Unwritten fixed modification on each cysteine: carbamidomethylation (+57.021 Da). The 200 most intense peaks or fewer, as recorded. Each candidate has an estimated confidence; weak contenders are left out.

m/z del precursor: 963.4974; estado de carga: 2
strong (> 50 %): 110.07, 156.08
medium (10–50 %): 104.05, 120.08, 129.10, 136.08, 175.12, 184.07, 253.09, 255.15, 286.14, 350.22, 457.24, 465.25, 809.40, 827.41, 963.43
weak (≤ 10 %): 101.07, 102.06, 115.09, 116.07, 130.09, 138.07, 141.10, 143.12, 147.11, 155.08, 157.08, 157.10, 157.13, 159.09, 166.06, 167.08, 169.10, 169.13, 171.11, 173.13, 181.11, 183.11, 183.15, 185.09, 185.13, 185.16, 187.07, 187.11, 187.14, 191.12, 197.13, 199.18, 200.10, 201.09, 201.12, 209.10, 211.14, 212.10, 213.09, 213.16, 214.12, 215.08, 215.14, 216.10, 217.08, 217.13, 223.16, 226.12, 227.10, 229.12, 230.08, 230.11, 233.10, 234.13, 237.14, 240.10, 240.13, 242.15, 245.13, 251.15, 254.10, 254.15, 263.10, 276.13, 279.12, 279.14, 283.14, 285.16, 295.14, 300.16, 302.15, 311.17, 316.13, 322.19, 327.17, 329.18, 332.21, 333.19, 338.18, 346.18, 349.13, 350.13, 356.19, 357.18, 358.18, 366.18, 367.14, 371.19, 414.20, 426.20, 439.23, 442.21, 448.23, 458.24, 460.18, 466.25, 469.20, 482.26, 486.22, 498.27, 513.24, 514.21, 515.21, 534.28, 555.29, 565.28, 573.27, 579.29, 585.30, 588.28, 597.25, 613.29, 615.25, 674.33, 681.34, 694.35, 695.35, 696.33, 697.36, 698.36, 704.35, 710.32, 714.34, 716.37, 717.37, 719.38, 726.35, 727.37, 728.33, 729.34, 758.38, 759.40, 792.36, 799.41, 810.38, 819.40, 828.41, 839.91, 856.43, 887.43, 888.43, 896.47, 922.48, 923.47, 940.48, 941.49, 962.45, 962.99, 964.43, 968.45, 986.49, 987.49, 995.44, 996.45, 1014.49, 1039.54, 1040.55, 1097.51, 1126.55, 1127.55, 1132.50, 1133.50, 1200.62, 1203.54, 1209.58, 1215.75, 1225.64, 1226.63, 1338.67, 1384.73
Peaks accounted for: 156.08 = y1+, 255.15 = y2+, 356.19 = y3+, 457.24 = y4+, 588.28 = y5+, 758.38 = y7+, 887.43 = y8+, 986.49 = y9+, 1200.62 = y11+, 213.16 = b2+, 350.22 = b3+, 465.25 = b4+, 579.29 = b5+, 726.35 = b6+, 827.41 = b7+, 940.48 = b8+, 1039.54 = b9+, 1225.64 = b11+, 138.07 = y1-H2O+, 237.14 = y2-H2O+, 338.18 = y3-H2O+, 439.23 = y4-H2O+, 332.21 = b3-H2O+, 809.40 = b7-H2O+, 810.38 = b7-NH3+, 922.48 = b8-H2O+, 923.47 = b8-NH3+, 185.16 = a2+, 799.41 = a7+, 143.12 = int GL-CO, 171.11 = int GL, 173.13 = int TV-CO, 183.11 = int TV-H2O, 187.07 = int EG, 187.14 = int TI-CO, 197.13 = int TI-H2O, 201.12 = int TV, 215.08 = int MT-H2O, 215.14 = int TI, 223.16 = int IH-CO, 229.12 = int VE, 230.08 = int DN, 233.10 = int MT, 245.13 = int LM, 251.15 = int IH, 253.09 = int HD, 286.14 = int VEG, 300.16 = int EGL, 302.15 = int GLM, 346.18 = int LMT, 367.14 = int HDN, 514.21 = int HDNF, 102.06 = imm. E, 104.05 = imm. M, 110.07 = imm. H, 120.08 = imm. F, 157.08 = y1+ M+1, 254.10 = int HD M+1, 458.24 = y4+ M+1, 466.25 = b4+ M+1, 515.21 = int HDNF M+1, 828.41 = b7+ M+1, 888.43 = y8+ M+1, 941.49 = b8+ M+1, 987.49 = y9+ M+1, 1040.55 = b9+ M+1, 1226.63 = b11+ M+1
Peptide call: VIHDNFTIVEGLMTTVH (firm, 99%)
Formula: C86H136N22O26S
Theoretical neutral mass: 1924.9717 Da
Mass error: +4.4 ppm
Intensity explained: 59%
Cleavages seen: 15 of 16
Protein's organism: Neurospora crassa
Measured neutral mass: 1924.980 Da
Termini: one end was not made by the enzyme
Residues whose order the peaks leave open: V1-I2

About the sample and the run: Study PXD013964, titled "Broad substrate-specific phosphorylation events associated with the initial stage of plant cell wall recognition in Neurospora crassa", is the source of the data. Sample origin: Neurospora crassa. Experimental condition: strain: FGSC 2489; genotype: wild type; medium: Vogel's salts, pre-grown on 2% sucrose; treatment: D-galacturonic acid + L-rhamnose; dose: 1 mM each; time: 2 minute. Digestion enzyme: trypsin. Instrument of acquisition: Q Exactive.